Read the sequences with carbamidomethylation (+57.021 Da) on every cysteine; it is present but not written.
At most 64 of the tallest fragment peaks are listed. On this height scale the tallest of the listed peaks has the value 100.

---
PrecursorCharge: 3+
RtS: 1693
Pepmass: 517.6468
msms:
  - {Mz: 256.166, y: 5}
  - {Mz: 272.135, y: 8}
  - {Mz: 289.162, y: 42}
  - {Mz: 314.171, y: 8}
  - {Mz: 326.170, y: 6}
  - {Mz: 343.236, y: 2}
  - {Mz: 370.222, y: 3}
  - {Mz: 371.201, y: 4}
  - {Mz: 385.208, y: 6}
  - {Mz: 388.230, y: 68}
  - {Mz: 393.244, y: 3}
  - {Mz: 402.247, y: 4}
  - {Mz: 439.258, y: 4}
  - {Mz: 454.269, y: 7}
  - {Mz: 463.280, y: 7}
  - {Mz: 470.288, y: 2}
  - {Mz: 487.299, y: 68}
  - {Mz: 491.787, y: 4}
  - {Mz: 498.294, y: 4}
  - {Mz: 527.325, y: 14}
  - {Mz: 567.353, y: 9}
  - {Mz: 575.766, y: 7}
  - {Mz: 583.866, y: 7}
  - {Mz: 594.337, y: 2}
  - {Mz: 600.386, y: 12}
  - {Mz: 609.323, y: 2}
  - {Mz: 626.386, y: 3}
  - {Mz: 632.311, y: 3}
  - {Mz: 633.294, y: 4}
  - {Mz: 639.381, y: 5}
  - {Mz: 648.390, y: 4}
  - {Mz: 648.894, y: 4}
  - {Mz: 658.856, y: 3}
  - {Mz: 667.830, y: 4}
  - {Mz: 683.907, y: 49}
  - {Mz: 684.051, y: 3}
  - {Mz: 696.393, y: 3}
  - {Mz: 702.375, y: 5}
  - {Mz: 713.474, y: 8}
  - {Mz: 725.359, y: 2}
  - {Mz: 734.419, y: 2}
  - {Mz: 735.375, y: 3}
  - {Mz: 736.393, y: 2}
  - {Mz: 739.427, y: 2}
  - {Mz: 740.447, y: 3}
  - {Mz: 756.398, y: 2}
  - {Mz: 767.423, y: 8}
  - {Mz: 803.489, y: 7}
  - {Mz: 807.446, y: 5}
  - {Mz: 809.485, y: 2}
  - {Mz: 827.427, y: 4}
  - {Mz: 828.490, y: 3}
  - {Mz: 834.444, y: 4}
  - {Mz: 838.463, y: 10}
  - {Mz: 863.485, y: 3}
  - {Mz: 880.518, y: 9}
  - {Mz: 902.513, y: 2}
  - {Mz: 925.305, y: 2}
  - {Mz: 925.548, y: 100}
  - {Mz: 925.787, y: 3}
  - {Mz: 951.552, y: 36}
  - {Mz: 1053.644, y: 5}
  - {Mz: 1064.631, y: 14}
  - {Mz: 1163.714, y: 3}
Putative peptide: ALAELKPDLIVVGGR, probability 99%
PTMs: none
Precursor mass error: -0.4 ppm
Share of listed intensity explained: 81%
Bond coverage: 12 of 14
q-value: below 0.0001
From protein: Iron compound ABC transporter, periplasmic iron compound-binding protein (MXAN_6000, Q1CZN8)
Location: 95-109
Fragment matches: 289.16 is y3; 388.23 is y4; 487.30 is y5; 600.39 is y6; 713.47 is y7; 828.49 is y8; 925.55 is y9; 463.28 is y9(2+); 1053.64 is y10; 527.33 is y10(2+); 583.87 is y11(2+); 648.39 is y12(2+); 683.91 is y13(2+); 740.45 is y14(2+); 256.17 is b3; 385.21 is b4; 498.29 is b5; 626.39 is b6; 838.46 is b8; 951.55 is b9; 1064.63 is b10; 1163.71 is b11; 272.14 is y3-17; 370.22 is y4-18; 371.20 is y4-17; 454.27 is y9-18(2+); 639.38 is y12-18(2+); 314.17 is LAE internal; 326.17 is PDL internal; 439.26 is PDLI internal; 648.89 is y12(2+) isotope

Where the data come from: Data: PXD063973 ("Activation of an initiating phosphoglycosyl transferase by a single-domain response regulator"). Sample from Myxococcus xanthus DK 1622. Proteins were subjected to digestion with trypsin. MS/MS on Orbitrap Exploris 480, fragmentation by HCD.